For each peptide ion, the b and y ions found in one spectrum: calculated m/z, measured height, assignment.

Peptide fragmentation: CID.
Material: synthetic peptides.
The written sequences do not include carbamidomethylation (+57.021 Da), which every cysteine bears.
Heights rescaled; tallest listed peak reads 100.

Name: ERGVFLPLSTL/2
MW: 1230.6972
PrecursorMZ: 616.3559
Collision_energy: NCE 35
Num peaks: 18
233.150 7 y2
320.182 5 y3
400.227 2 b7^2
442.241 7 b4
456.769 6 b8^2
500.285 6 b9^2
530.318 100 y5
550.809 18 b10^2
551.835 7 y10^2
589.309 21 b5
643.403 10 y6
702.393 96 b6
790.471 6 y7
799.446 1 b7
912.530 25 b8
946.561 2 y9
999.562 17 b9
1100.610 2 b10

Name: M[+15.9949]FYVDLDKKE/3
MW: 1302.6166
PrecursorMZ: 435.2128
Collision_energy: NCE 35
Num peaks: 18
148.060 3 y1
202.629 11 y3^2
260.142 2 y4^2
276.155 2 y2
295.111 7 b2
316.684 60 y5^2
374.198 14 y6^2
404.250 10 y3
423.732 37 y7^2
458.174 4 b3
505.264 100 y8^2
514.742 4 b8^2
519.277 16 y4
557.243 1 b4
578.798 25 y9^2
632.361 2 y5
672.270 10 b5
747.388 4 y6

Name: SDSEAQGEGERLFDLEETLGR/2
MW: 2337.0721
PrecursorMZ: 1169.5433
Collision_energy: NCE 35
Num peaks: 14
446.272 9 y4
575.315 12 y5
675.258 9 b7
767.897 27 y13^2
817.441 100 y7
861.322 6 b9
932.468 6 y8
960.477 42 y17^2
1079.537 6 y9
1146.466 3 b11
1192.621 6 y10
1348.722 3 y11
1521.645 52 b14
1763.772 3 b16

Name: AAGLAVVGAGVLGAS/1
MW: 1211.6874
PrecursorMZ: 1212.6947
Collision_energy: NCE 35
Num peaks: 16
384.224 1 b5
483.293 3 b6
574.320 1 y7
582.361 6 b7
631.341 13 y8
639.382 6 b8
710.420 13 b9
730.409 13 y9
767.441 20 b10
829.478 4 y10
866.509 49 b11
900.515 2 y11
979.594 51 b12
1036.615 39 b13
1070.620 3 y13
1107.652 100 b14